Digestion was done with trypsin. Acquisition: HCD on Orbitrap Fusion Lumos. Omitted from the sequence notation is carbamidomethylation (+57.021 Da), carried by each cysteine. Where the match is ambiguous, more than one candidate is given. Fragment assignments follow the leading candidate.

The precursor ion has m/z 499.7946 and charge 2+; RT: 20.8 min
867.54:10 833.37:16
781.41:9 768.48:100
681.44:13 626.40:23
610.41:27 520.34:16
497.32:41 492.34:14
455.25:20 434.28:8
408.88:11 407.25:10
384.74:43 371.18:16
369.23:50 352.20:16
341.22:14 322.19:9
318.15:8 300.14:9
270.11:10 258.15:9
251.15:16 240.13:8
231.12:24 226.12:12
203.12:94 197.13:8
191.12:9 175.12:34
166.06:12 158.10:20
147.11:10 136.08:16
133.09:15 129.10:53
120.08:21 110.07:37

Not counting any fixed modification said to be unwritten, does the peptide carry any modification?
None to report.

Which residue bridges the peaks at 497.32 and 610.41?
It works out to 113.09, which fits leucine or isoleucine (L/I) (residue mass 113.08).

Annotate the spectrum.
y1 (175.12), y3 (369.23), y4 (497.32), y5 (610.41), y6 (681.44), y6^2+ (341.22), y7 (768.48), y7^2+ (384.74), y8 (867.54), y8^2+ (434.28), b2 (231.12), b3 (318.15), y3-NH3 (352.20), b3-H2O (300.14), b4-H2O (371.18), a2 (203.12), internal VSA-H2O (240.13), internal VSA (258.15)

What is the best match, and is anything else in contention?
1. MVSAIKPPR (confidence 99%)

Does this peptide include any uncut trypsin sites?
None were missed.

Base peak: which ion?
m/z 768.48 is due to y7, that is, the last 7 residues (SAIKPPR), charge 1+.

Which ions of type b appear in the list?
b2 and b3.

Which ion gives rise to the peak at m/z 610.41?
The peak at m/z 610.41 is y5: the last 5 residues (IKPPR), charge 1+.